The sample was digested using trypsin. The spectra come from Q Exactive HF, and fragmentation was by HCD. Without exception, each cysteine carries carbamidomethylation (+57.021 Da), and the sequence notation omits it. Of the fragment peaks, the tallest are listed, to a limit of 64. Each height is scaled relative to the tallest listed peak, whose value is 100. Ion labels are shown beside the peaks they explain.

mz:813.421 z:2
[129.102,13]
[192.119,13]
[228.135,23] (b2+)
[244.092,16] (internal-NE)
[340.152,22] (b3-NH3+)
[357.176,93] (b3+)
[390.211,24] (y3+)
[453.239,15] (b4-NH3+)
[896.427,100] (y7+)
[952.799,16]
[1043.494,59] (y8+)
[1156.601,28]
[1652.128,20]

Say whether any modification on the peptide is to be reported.
Negative.

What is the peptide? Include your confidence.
{"LNEILFPFFDSQR": "confident"}